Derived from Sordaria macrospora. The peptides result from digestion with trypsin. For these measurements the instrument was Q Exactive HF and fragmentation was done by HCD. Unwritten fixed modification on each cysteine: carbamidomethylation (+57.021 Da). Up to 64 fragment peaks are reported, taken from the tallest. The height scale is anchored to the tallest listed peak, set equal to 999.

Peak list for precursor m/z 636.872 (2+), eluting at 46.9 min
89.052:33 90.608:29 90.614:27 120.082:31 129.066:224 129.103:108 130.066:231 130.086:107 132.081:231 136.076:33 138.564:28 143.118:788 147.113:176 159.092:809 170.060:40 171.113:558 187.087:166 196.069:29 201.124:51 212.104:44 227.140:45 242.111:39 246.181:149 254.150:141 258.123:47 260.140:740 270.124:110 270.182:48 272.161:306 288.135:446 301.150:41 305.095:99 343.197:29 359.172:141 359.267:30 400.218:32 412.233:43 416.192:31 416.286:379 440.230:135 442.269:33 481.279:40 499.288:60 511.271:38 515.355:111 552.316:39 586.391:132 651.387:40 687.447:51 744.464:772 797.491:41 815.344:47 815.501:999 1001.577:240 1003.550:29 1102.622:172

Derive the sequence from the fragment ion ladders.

The precursor sits at m/z 636.872 with charge 2+, so the neutral mass is 1271.729 Da.

y series, C-terminal residue first, counted from water plus a proton (19.018):
y1 147.113: +128.095 = K
y2 246.181: +99.068 = V
y3 359.267: +113.086 = L/I
y4 416.286: +57.019 = G
y5 515.355: +99.069 = V
y6 586.391: +71.036 = A
y7 687.447: +101.056 = T
y8 744.464: +57.017 = G
y9 815.501: +71.037 = A
y10 1001.577: +186.076 = W
y11 1102.622: +101.045 = T
How far from the last y ion to MH+? 170.11 = a mass that would fit A + V, or G + L/I

In the b series, reading runs from the N-terminus and begins at a proton (1.007):
b2 171.113: +170.106 = a mass that would fit A + V, or G + L/I
b3 272.161: +101.048 = T

Reading, N- to C-terminus: {170.106}TWAGTAVGLVK (unresolved stretches are given as masses). L = Leu or Ile.

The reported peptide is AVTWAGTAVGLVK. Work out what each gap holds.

- AV: calculated 170.106, observed 170.106
Total: 1271.724 Da calculated, 1271.729 Da from the precursor.

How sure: 0.99
Assigned peaks: y1 147.113; y2 246.181; y3 359.267; y4 416.286; y5 515.355; y6 586.391; y7 687.447; y8 744.464; y9 815.501; y10 1001.577; y11 1102.622; b2 171.113; b3 272.161; y1-H2O 129.103; y1-NH3 130.086; y9-H2O 797.491; b3-H2O 254.150; b4-H2O 440.230; b5-H2O 511.271; a2 143.118; int AG 129.066; int VT 201.124; int WA 258.123; int TW-CO 260.140; int TW-H2O 270.124; int VGL 270.182; int TW 288.135; int AGTA 301.150; int TWA 359.172; int TWAG 416.192; imm(W) 159.092